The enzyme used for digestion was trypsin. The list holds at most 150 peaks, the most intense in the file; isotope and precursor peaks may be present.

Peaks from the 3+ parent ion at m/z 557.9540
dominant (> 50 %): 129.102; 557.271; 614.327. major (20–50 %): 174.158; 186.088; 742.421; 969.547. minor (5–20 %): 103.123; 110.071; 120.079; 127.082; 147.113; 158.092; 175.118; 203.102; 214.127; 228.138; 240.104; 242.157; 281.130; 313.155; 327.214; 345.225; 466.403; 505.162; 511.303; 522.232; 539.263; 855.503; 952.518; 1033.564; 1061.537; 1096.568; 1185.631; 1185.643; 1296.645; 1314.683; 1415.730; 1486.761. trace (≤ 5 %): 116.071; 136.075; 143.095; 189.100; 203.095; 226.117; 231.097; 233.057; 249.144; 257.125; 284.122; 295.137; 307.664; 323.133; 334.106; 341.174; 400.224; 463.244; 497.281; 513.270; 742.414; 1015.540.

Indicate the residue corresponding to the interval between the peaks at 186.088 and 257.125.
The residue matching the gap of 71.037 is alanine (A), residue mass 71.037.

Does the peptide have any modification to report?
Negative.

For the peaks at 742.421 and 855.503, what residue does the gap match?
The spacing comes out at 113.082. That corresponds to leucine or isoleucine (L/I), residue mass 113.084.

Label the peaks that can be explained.
y5 614.327
b2 186.088
y6 742.421
y8 969.547
y11 1314.683
y12 1415.730
y10 1185.643
y1 175.118
y13 1486.761
y7 855.503
a2 158.092
y8-NH3 952.518
internal TEC 334.106
b3 257.125
y5²⁺ 307.664

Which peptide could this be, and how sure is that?
ANATECINIKPQVDR
Conf.: very high, 99%

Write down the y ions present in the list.
y1, y5, y6, y7, y8, y10, y11, y12 and y13.

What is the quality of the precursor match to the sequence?
By calculation the m/z is 557.9543, which means an error of -0.5 ppm.

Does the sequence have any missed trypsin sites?
It has none.

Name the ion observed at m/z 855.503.
m/z 855.503 represents y7, namely the last 7 residues (IKPQVDR), charge 1+.